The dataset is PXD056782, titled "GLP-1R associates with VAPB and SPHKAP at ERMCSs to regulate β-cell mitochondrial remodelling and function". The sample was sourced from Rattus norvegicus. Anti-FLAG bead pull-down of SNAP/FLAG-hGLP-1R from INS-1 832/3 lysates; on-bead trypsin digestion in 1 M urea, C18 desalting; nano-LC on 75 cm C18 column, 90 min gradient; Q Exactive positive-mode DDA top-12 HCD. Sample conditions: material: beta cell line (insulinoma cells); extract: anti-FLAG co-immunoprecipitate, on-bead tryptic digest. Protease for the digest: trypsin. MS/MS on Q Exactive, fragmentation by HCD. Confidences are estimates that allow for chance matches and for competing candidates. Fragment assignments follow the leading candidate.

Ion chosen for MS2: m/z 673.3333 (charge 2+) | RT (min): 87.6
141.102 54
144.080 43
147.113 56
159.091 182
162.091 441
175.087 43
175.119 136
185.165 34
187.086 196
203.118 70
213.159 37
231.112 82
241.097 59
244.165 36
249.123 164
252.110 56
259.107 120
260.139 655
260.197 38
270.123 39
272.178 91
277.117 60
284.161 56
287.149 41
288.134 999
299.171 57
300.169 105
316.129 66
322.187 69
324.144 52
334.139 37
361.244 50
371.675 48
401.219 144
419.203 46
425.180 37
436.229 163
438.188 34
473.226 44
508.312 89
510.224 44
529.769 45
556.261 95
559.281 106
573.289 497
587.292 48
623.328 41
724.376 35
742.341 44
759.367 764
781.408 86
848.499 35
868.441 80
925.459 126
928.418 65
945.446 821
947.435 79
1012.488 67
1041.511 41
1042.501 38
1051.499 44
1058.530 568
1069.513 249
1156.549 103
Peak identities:
Imm-W: 159.091
y1: 175.119
internal HN: 252.110
a2: 260.139
b2-H2O: 270.123
y4++: 287.149
b2: 288.134
internal WL: 300.169
y2: 322.187
internal WH: 324.144
y5-NH3++: 371.675
b3: 401.219
y3-NH3: 419.203
y3: 436.229
internal WHN: 438.188
y6++: 473.226
internal WWH: 510.224
y7++: 529.769
y4-NH3: 556.261
y4: 573.289
b4: 587.292
y5-NH3: 742.341
y5: 759.367
y6-NH3: 928.418
y6: 945.446
y7-NH3: 1041.511
y7: 1058.530
Putative peptide: TWLWWHNFR (99%)
Modified residues: none
Precursor error: +0.3 ppm
Bonds covered: 7 of 8
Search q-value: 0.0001
Neutral mass: 1344.652 Da
Order taken from the database: T1-W2